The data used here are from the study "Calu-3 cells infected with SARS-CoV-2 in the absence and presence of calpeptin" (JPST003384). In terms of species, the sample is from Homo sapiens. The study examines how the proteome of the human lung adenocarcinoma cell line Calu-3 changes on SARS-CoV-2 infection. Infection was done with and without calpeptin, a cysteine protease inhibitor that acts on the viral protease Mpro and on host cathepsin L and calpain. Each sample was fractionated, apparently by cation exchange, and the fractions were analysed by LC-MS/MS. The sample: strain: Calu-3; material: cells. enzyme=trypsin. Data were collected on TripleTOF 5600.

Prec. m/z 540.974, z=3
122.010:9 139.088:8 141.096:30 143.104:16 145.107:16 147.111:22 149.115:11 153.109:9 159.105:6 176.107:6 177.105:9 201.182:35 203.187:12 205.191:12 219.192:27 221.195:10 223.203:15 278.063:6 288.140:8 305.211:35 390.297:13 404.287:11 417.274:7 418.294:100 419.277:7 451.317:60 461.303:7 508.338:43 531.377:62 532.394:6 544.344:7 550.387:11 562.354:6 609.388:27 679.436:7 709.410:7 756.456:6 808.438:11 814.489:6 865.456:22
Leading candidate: [+304.2054]-IIC[+45.9877]QGFTGK[+304.2054]
Probability correct: 0.99
Molecular formula: C58[13C]14H121N17[15N]2O18S2
Monoisotopic mass: 1619.8989 Da
Explained intensity: 53%
Cleavages seen: 7 of 8
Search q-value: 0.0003
Source protein: Succinate--CoA ligase [ADP/GDP-forming] subunit alpha, mitochondrial (SUCLG1, P53597)
Position in protein: 58-66
Residues the ladder does not order: C3-Q4
Fragment assignments:
122.010 9 ?
139.088 8 ?
141.096 30 ?
143.104 16 ?
145.107 16 ?
147.111 22 ?
149.115 11 ?
153.109 9 ?
159.105 6 ?
176.107 6 ?
177.105 9 ?
201.182 35 ?
203.187 12 ?
205.191 12 ?
219.192 27 ?
221.195 10 ?
223.203 15 ?
278.063 6 int. C[+45.9877]Q
288.140 8 ?
305.211 35 whole tag
390.297 13 a1
404.287 11 ?
417.274 7 ?
418.294 100 b1
419.277 7 ?
451.317 60 y1
461.303 7 ?
508.338 43 y2
531.377 62 b2
532.394 6 ?
544.344 7 ?
550.387 11 ?
562.354 6 ?
609.388 27 y3
679.436 7 ?
709.410 7 ?
756.456 6 y4
808.438 11 b4
814.489 6 ?
865.456 22 b5